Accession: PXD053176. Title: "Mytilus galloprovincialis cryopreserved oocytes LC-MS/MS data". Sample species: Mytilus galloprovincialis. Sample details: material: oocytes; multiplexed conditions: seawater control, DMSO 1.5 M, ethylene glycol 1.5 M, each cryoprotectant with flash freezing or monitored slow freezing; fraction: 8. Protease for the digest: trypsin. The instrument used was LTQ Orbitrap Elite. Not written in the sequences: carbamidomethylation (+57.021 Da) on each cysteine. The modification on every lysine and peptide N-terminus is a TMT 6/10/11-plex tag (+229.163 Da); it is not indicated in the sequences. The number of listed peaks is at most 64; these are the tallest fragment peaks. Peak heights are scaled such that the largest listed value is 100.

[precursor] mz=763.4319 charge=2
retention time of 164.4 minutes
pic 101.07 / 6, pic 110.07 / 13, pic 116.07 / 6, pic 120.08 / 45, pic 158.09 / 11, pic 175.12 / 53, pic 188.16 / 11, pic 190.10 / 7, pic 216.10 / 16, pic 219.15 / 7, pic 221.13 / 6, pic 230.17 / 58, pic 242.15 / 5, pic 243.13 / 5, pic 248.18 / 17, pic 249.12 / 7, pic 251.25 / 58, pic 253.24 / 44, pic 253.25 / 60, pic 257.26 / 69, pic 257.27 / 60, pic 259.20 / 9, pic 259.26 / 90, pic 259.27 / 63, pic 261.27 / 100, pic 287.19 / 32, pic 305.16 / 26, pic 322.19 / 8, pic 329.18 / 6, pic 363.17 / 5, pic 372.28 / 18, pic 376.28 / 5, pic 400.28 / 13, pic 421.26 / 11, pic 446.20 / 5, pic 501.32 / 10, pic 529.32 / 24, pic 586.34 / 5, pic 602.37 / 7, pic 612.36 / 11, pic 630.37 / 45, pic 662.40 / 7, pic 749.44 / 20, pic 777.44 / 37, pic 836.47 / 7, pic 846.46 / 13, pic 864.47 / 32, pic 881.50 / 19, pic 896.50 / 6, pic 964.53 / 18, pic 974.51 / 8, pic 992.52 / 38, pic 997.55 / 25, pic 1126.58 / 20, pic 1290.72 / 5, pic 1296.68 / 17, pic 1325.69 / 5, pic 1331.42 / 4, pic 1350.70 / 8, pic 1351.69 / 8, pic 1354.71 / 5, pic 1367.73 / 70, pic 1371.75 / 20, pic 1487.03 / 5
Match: GLETFSQLVFR, confident, 99%
Formula: C68[13C]4H113N16[15N]O19; Precursor error: -0.7 ppm; Intensity explained: 43%; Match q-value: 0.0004; Measured neutral mass: 1524.849 Da; Order not shown by the fragments: none
What each peak is:
intact tag	230.17
y1	175.12
immonium F	120.08
b4	630.37
b7	992.52
b5	777.44
b6	864.47
b1	287.19
y2-NH3	305.16
y8	997.55
b3	529.32
y6	749.44
y9	1126.58
a2	372.28
a7	964.53
b2	400.28
b6-H2O	846.46
y3	421.26
y1-NH3	158.09
b4-H2O	612.36
a3	501.32
a1	259.20
y2	322.19
b7-H2O	974.51
a4	602.37
a6	836.47
y5	662.40
int(SQL)	329.18
y7	896.50
immonium Q	101.07
int(FSQ)	363.17